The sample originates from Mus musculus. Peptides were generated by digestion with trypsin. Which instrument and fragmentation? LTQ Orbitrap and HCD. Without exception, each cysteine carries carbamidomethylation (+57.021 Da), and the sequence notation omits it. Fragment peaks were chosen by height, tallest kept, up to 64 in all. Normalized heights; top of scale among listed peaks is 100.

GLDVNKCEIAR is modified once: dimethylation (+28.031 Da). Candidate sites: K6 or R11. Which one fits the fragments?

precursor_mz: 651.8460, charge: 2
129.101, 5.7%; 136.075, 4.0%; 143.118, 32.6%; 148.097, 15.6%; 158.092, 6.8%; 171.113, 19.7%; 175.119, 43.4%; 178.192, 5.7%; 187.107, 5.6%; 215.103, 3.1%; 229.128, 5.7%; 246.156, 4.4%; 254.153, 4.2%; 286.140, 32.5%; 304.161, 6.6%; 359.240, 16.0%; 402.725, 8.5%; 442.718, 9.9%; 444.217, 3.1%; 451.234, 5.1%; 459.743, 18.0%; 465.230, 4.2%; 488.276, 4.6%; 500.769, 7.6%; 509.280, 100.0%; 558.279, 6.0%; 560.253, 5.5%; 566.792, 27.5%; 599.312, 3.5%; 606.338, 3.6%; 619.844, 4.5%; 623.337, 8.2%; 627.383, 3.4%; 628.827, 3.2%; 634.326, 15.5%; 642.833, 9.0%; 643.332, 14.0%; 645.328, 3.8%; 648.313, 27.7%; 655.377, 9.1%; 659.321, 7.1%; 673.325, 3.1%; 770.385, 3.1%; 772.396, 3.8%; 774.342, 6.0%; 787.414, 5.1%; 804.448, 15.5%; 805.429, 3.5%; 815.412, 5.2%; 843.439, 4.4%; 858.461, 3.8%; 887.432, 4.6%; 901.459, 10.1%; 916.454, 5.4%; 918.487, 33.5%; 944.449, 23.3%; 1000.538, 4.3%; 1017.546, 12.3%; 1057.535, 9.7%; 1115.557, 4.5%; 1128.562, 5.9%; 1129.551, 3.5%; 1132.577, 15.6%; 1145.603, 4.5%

Result: site K6, GLDVNK(me2)CEIAR. Ion(s) y1 at 175.119, y5 at 648.313 and b8 at 944.449: match for K6, no match for R11.

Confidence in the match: 90%
Assignments:
| m/z | ion |
|---|---|
| 509.28 | y8²⁺ |
| 175.12 | y1 |
| 918.49 | y7 |
| 143.12 | a2 |
| 286.14 | b3 |
| 648.31 | y5 |
| 566.79 | y9²⁺ |
| 944.45 | b8 |
| 171.11 | b2 |
| 459.74 | y7²⁺ |
| 359.24 | y3 |
| 1132.58 | y9 |
| 804.45 | y6 |
| 643.33 | parent-NH3²⁺ |
| 1017.55 | y8 |
| 901.46 | y7-NH3 |
| 1057.54 | b9 |
| 655.38 | b6 |
| 642.83 | parent-H2O²⁺ |
| 402.73 | y6²⁺ |
| 623.34 | y10²⁺ |
| 500.77 | y8-NH3²⁺ |
| 158.09 | y1-NH3 |
| 558.28 | y9-NH3²⁺ |
| 1128.56 | b10 |
| 229.13 | y2-NH3 |
| 187.11 | DV-CO internal |
| 560.25 | NK(me2)CE internal |
| 916.45 | a8 |
| 815.41 | b7 |
| 787.41 | y6-NH3 |
| 451.23 | y7-NH3²⁺ |
| 1115.56 | y9-NH3 |
| 246.16 | y2 |
| 627.38 | a6 |
| 215.10 | DV internal |